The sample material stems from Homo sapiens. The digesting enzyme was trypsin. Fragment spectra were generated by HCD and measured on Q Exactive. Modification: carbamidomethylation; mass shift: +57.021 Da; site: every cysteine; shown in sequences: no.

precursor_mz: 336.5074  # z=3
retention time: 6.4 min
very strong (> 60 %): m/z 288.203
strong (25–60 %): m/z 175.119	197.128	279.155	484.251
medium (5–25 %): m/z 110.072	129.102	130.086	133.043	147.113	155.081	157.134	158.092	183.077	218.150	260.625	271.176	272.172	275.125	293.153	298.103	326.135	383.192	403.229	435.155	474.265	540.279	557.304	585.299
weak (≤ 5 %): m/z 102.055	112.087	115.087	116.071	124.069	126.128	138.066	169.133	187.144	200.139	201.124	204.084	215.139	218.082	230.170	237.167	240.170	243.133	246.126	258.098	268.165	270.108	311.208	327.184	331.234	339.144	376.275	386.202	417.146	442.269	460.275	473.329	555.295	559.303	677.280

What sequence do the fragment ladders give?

The uncharged mass of the precursor at m/z 336.5074 (3+) is 1006.500 Da.

y ions, from the C-terminus, starting at water plus a proton (19.018):
y1 147.113: +128.095 = K
y2 218.150: +71.037 = A
y3 331.234: +113.084 = L/I
y4 460.275: +129.041 = E
MH+ minus the last y ion: 547.23 = residues not identified by this step

With a proton (1.007) as the starting point, the b ladder from the N-terminus reads:
b2 275.125: +274.118 = perhaps H + H
b3 435.155: +160.030 = C(+57.02)
b5 677.280: +242.125 = a gap, perhaps E + L/I, or K + N
Interval from the last b ion to the full peptide (MH+ less H2O): 312.22 = perhaps R + R

Given the precursor mass, the b ion at 435.155 and the y ion at 460.275 break bonds that are 113.08 apart: L/I

These singly charged ions give only part of the sequence: [274.118 Da]CLELAK. L stands for leucine or isoleucine, which have the same mass.

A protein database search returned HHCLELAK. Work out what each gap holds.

HH accounts for the 274.118 gap (calc. 274.118).
Peptide mass: 1006.502 Da (calculated).

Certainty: 0.99
Matched peaks:
102.055  imm. E
110.072  imm. H
129.102  y1-H2O+
130.086  y1-NH3+
133.043  imm. C(cam)
138.066  b2++
147.113  y1+
200.139  y2-H2O+
201.124  y2-NH3+
218.082  b3++
218.150  y2+
275.125  b2+
331.234  y3+
339.144  b5++
417.146  b3-H2O+
435.155  b3+
442.269  y4-H2O+
460.275  y4+
677.280  b5+